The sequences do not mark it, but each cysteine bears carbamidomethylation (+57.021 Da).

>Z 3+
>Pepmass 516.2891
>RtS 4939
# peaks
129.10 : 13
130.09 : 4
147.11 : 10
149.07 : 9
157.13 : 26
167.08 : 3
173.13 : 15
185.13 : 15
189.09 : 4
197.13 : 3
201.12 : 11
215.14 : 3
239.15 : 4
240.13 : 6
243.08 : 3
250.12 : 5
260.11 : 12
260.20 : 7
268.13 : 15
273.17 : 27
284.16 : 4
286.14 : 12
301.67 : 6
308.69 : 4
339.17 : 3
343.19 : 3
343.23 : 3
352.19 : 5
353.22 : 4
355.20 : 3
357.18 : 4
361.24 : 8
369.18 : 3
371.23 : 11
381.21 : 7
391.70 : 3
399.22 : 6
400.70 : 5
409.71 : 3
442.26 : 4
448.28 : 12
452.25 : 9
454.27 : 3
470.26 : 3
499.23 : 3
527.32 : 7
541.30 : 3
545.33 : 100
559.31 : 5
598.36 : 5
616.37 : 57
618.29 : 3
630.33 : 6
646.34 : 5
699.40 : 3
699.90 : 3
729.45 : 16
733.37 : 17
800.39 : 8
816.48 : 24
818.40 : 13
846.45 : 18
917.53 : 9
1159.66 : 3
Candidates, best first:
- MQKEITSLAPSTIK (0.99)
Modified residues: none; Explained intensity: 80%; Bonds covered: 11 of 13; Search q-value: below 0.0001; Observed mass: 1545.845 Da; Residues the ladder does not order: M1-Q2, E4-I5
Identified fragments: 147.11 [y1], 260.20 [y2], 361.24 [y3], 448.28 [y4], 545.33 [y5], 273.17 [y5++], 616.37 [y6], 308.69 [y6++], 729.45 [y7], 816.48 [y8], 917.53 [y9], 1159.66 [y11], 260.11 [b2], 630.33 [b5], 818.40 [b7], 409.71 [b7++], 129.10 [y1-H2O], 130.09 [y1-NH3], 343.23 [y3-H2O], 527.32 [y5-H2O], 598.36 [y6-H2O], 699.40 [y13-H2O++], 243.08 [b2-NH3], 499.23 [b4-H2O], 250.12 [b4-H2O++], 800.39 [b7-H2O], 400.70 [b7-H2O++], 157.13 [LA-CO internal], 173.13 [SL-CO internal], 185.13 [LA internal], 189.09 [TS internal], 197.13 [IT-H2O internal], 201.12 [SL internal], 215.14 [IT internal], 268.13 [PST-H2O internal], 286.14 [PST internal], 353.22 [KEI-H2O internal], 357.18 [APST internal], 371.23 [KEI internal], 399.22 [PSTI internal], 699.90 [y13-H2O++ isotope]

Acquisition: The analysed material came from Drosophila melanogaster. Enzyme: trypsin. Source instrument: Q Exactive.